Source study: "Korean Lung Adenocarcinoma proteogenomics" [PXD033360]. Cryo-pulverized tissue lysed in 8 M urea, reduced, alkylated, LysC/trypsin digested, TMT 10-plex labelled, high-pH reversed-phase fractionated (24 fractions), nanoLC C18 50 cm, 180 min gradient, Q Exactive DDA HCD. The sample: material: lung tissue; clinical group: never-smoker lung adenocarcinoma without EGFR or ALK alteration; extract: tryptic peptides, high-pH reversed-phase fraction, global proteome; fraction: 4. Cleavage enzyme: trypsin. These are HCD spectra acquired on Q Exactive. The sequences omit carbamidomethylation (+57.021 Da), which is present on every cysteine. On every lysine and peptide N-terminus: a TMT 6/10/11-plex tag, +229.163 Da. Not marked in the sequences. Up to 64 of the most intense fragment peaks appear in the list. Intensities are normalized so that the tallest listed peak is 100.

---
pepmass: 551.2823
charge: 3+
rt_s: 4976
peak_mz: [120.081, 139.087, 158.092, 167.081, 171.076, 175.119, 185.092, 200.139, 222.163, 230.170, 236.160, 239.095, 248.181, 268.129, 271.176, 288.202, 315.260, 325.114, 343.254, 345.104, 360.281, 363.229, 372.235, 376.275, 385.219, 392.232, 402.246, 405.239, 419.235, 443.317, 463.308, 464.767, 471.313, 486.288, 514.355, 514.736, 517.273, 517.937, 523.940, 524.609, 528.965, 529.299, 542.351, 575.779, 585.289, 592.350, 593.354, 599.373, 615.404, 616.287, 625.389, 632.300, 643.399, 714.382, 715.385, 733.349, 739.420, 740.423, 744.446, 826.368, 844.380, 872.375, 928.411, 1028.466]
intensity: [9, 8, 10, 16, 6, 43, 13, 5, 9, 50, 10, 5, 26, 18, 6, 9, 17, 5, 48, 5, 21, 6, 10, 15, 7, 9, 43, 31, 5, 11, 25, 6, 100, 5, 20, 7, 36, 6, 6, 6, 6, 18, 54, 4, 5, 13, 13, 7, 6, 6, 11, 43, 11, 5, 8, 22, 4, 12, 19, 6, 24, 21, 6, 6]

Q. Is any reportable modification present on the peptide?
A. Affirmative: oxidation on M5.

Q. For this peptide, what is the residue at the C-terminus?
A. R (arginine).

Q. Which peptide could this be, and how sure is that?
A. LQATM(+15.99)ETDDNIR (fairly high, 90%)

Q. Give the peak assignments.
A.
* 158.09 = y1-NH3
* 175.12 = y1
* 230.17 = intact tag
* 271.18 = y2-NH3
* 288.20 = y2
* 315.26 = a1
* 343.25 = b1
* 345.10 = internal DDN
* 385.22 = y3-NH3
* 402.25 = y3
* 443.32 = a2
* 471.31 = b2
* 514.36 = a3
* 517.27 = y4
* 542.35 = b3
* 615.40 = a4
* 625.39 = b4-H2O
* 632.30 = y5
* 643.40 = b4
* 733.35 = y6
* 844.38 = y7-H2O

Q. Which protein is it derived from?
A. Lipopolysaccharide-responsive and beige-like anchor protein (LRBA, P50851), residues 2772 to 2783.